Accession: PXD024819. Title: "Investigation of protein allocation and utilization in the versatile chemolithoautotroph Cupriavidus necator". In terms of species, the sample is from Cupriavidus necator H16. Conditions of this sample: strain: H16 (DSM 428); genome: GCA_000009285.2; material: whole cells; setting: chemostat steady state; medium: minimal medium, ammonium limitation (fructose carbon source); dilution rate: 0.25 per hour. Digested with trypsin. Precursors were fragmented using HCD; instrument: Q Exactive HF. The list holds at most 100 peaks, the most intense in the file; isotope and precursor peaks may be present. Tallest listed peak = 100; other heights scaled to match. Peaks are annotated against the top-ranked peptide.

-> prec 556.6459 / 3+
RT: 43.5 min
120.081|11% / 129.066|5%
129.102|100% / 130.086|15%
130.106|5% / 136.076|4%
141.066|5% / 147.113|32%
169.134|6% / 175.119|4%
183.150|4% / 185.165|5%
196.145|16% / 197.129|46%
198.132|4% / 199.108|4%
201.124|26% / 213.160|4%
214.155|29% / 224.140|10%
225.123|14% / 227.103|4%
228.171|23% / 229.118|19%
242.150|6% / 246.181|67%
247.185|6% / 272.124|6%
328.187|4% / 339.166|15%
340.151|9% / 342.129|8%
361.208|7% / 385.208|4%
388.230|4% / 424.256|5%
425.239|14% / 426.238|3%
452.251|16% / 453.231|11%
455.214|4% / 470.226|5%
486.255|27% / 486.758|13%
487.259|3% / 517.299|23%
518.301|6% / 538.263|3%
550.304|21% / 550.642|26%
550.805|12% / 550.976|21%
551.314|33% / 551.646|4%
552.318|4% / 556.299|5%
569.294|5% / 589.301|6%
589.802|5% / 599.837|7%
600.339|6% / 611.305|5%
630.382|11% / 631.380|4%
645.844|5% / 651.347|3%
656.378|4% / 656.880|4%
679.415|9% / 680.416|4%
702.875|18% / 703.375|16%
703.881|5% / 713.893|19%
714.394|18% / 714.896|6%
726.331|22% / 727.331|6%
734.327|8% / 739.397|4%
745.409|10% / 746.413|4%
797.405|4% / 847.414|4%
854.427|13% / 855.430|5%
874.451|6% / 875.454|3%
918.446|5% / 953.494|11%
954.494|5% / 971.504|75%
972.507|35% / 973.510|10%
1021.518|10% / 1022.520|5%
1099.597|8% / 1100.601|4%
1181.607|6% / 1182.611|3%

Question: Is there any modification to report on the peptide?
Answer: No, none.

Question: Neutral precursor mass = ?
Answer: 1666.916 Da, found by subtracting 1.00728 from the m/z and multiplying the difference by 3.

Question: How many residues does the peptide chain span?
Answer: 15 residues long.

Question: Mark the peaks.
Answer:
ion	m/z
y1	147.113
y2	246.181
y3	361.208
y5	517.299
y6	630.382
y7	745.409
y8	874.451
y9	971.504
y9^2	486.255
y10	1099.597
y10^2	550.304
y11^2	599.837
y12^2	656.378
y13^2	713.893
b2	242.150
y1-18	129.102
y1-17	130.086
y2-18	228.171
y9-18	953.494
b2-18	224.140
b2-17	225.123
b3-18	339.166
b3-17	340.151
b4-18	452.251
b4-17	453.231
b5-18	551.314
b6-18	679.415
b9-17	1021.518
b12-17^2	645.844
b13-18^2	702.875
a2	214.155
precursor-18^3	550.642
int IV-28	185.165
int PE-28	199.108
int LD-28	201.124
int IV	213.160
int PE	227.103
int LD	229.118
int GVD	272.124
int DIV	328.187
int PED	342.129
int DLGV	385.208
int PEDL	455.214
int KPED	470.226
int PEDLGV	611.305
y1-18 isotope	130.106
y2 isotope	247.185
y9^2 isotope	486.758
y9^2 2nd isotope	487.259
y5 isotope	518.301
y10^2 isotope	550.805
precursor-18^3 isotope	550.976
b5-18 isotope	552.318
y11^2 isotope	600.339
y6 isotope	631.380
y12^2 isotope	656.880
b6-18 isotope	680.416
b13-18^2 isotope	703.375
b13-18^2 2nd isotope	703.881
y13^2 isotope	714.394
y13^2 2nd isotope	714.896
y7 isotope	746.413
y8 isotope	875.454
y9-18 isotope	954.494
y9 isotope	972.507
y9 2nd isotope	973.510
b9-17 isotope	1022.520
y10 isotope	1100.601

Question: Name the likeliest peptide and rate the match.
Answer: QLDIVKPEDLGVDVK
Probability: 0.99

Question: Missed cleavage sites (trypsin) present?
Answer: Count: 0.